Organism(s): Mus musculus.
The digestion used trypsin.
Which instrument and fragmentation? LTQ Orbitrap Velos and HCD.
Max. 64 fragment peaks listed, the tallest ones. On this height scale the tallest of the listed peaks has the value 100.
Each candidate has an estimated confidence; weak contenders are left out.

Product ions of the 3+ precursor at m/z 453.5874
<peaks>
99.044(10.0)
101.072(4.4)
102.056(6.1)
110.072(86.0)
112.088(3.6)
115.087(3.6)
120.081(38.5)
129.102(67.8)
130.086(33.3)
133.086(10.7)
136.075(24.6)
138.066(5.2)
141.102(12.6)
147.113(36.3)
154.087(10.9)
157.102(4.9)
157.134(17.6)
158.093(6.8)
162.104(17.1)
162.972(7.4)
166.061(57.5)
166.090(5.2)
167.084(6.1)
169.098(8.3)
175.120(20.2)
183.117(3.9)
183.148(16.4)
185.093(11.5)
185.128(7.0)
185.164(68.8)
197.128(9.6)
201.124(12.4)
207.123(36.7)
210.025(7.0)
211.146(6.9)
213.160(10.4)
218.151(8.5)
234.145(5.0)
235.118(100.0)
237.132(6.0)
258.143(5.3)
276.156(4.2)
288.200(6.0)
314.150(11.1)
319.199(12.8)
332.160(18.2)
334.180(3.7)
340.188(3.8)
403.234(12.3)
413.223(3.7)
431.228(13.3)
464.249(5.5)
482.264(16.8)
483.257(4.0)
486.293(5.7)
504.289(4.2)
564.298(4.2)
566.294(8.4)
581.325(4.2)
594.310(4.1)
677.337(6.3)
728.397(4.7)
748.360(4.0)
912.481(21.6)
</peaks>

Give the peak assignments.
147.113 y1 +K, 218.151 y2 +A, 319.199 y3 +T, 482.264 y4 +Y, 581.325 y5 +V, 728.397 y6 +F, 912.481 y8 +PS, 213.160 b2 +VL, 129.102 y1-H2O, 130.086 y1-NH3, 201.124 y2-NH3, 464.249 y4-H2O, 564.298 y5-NH3, 185.164 a2, 314.150 int. PSF-H2O, 332.160 int. PSF, 431.228 int. PSFV, 110.072 immonium H, 120.081 immonium F, 136.075 immonium Y

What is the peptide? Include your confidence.
VLPHPSFVYTAK (confidence 99%)

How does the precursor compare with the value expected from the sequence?
Theory gives m/z 453.5871; the error is then +0.7 ppm.

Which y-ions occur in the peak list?
y1, y2, y3, y4, y5, y6 and y8.

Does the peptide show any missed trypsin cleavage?
There are none.

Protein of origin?
Jouberin (Ahi1, Q8K3E5), residues 543 to 554.